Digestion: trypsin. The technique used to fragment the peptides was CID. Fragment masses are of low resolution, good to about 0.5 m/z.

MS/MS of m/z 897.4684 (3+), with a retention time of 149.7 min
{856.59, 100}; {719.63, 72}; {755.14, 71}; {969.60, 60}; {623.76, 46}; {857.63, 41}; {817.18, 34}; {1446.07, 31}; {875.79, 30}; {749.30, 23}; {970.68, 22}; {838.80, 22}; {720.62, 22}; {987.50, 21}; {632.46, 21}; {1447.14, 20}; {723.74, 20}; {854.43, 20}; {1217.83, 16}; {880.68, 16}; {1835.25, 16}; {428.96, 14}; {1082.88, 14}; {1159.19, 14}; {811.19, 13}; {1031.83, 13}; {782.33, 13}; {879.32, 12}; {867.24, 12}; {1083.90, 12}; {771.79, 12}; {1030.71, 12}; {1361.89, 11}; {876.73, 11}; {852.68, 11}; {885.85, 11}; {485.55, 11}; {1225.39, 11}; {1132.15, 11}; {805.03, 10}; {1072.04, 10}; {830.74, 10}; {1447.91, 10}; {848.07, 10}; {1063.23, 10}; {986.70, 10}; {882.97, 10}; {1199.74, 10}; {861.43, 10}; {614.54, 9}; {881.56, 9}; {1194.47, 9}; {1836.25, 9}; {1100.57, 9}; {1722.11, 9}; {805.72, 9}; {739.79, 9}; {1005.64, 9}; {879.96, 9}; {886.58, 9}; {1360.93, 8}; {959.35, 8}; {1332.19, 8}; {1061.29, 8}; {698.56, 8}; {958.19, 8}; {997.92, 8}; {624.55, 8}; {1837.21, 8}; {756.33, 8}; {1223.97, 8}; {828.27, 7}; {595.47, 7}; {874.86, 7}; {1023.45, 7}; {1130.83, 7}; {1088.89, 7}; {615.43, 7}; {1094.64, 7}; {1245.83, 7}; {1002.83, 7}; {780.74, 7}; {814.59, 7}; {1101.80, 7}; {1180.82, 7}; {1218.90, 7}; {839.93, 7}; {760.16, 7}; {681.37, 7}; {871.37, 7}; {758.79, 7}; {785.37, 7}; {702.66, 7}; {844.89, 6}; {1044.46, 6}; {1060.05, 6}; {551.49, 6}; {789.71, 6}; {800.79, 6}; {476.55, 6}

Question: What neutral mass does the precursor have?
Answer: The value is 2689.383 Da, the product of (m/z − 1.00728) and 3.

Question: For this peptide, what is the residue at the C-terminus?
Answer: Arginine, written R.

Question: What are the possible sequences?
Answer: IEADLRGFESVIDYLLHSQEVTR
Match confidence: very high, 99%

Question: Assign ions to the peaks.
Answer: 428.96 (y7^2) | 485.55 (y8^2) | 614.54 (y5-18) | 623.76 (y10^2) | 632.46 (y5) | 698.56 (b6) | 719.63 (y6) | 720.62 (y6 isotope) | 723.74 (b13^2) | 755.14 (y19^3) | 805.03 (b14^2) | 817.18 (y21^3) | 830.74 (y14^2) | 852.68 (b15-18^2) | 856.59 (y7) | 857.63 (y7 isotope) | 969.60 (y8) | 970.68 (y8 isotope) | 986.70 (b17^2) | 1031.83 (b9) | 1082.88 (y9) | 1083.90 (y9 isotope) | 1217.83 (b11) | 1218.90 (b11 isotope) | 1245.83 (y10) | 1360.93 (y11) | 1446.07 (b13) | 1447.14 (b13 isotope) | 1722.11 (b15) | 1835.25 (b16) | 1836.25 (b16 isotope)

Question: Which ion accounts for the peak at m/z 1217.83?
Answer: m/z 1217.83 corresponds to b11, i.e. the first 11 residues (IEADLRGFESV), charge 1+.